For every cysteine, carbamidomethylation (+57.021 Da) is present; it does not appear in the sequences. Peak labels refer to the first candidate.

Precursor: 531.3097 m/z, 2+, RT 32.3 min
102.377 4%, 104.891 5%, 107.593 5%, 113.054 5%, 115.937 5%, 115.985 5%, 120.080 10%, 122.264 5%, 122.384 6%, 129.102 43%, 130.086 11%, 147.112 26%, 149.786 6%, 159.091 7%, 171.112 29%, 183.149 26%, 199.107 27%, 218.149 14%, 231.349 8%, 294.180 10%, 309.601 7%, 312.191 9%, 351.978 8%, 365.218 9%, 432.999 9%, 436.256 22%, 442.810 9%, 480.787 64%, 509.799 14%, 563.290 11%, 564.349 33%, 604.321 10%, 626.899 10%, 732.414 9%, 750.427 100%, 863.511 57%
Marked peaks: 147.11 [y1 +K]; 218.15 [y2 +A]; 365.22 [y3 +F]; 436.26 [y4 +A]; 564.35 [y5 +K]; 750.43 [y6 +W]; 863.51 [y7 +I]; 480.79 [y8++ +P]; 199.11 [b2 +TP]; 312.19 [b3 +I]; 129.10 [y1-H2O]; 130.09 [y1-NH3]; 294.18 [b3-H2O]; 171.11 [a2]; 120.08 [immonium F]; 159.09 [immonium W]
Peptide call: TPIWKAFAK (99%)
Monoisotopic mass: 1060.6070 Da; Mass error: -2.0 ppm; Matched intensity: 74%; Bond coverage: 8 of 8; Protein match: Cytochrome c, class I (Fjoh_1634, A5FJF1); Species: Flavobacterium johnsoniae; Stretches of unproven order: none

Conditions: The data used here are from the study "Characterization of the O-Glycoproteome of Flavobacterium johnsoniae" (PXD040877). Taxonomy: Flavobacterium johnsoniae UW101. Conditions of this sample: strain: UW101; extract: SDS-PAGE gel bands, trypsin digest. For digestion, trypsin was used. The experiment used Orbitrap Fusion Lumos as its mass spectrometer.